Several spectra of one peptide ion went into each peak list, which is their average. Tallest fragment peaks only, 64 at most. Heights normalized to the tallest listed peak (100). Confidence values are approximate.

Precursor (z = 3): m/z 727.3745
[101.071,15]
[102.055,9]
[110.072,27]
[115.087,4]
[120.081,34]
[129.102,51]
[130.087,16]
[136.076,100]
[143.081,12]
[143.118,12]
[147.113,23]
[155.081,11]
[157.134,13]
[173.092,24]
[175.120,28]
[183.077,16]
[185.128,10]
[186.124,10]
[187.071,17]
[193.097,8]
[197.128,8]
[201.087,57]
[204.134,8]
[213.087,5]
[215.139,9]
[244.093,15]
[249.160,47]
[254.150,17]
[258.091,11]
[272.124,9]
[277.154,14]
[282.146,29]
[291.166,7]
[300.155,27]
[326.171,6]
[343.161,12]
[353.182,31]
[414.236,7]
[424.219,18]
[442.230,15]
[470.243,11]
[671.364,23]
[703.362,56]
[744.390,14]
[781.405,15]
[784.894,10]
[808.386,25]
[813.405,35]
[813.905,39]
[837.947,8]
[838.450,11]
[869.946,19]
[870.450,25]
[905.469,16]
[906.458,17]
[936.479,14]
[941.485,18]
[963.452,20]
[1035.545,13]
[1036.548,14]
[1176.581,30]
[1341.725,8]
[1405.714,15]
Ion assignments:
ion	m/z
y_1 +K	147.113
y_2 +G	204.134
y_3 +S	291.166
y_8	808.386
y_9 +K	936.479
y_10 +V	1035.545
y_13 +PC[Carbamidomethyl]I	1405.714
y_13 2+	703.362
y_14 2+ +Y	784.894
y_15 2+ +G	813.405
y_16 2+ +I	869.946
y_17 2+ +A	905.469
b_2 +EA	201.087
b_3 +V	300.155
b_5 +AA	442.230
y_1-H2O	129.102
y_1-NH3	130.087
y_2-H2O	186.124
y_8-CH4SO	744.390
y_13-CH4SO	1341.725
y_13-CH4SO 2+	671.364
y_15-CH4SO 2+	781.405
y_16-CH4SO 2+	837.947
b_2-H2O	183.077
b_3-H2O	282.146
b_4-H2O	353.182
b_5-H2O	424.219
a_1	102.055
a_2	173.092
a_5	414.236
int. AA-CO	115.087
int. AA	143.081
int. AI-CO	157.134
int. AI	185.128
int. PV	197.128
int. PC[Carbamidomethyl]	258.091
int. PC[Carbamidomethyl]IV	470.243
Imm-Y	136.076
y_15 2+ isotope	813.905
y_16-CH4SO 2+ isotope	838.450
y_16 2+ isotope	870.450
y_10 isotope	1036.548
Candidate: EAVAAIGYPC[Carbamidomethyl]IVKPVM[Oxidation]SSSGK
Estimated confidence: high
Modifications: carbamidomethylation on C10 and oxidation on M16
Molecular formula: C95H158N24O30S2
Theoretical neutral mass: 2179.1017 Da
Share of listed intensity explained: 70%
Backbone bonds with an ion: 13 of 20
Order taken from the database: E1-A2, P9-I11, P14-S18

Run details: Sample organism: Escherichia coli. Precursors were fragmented using HCD.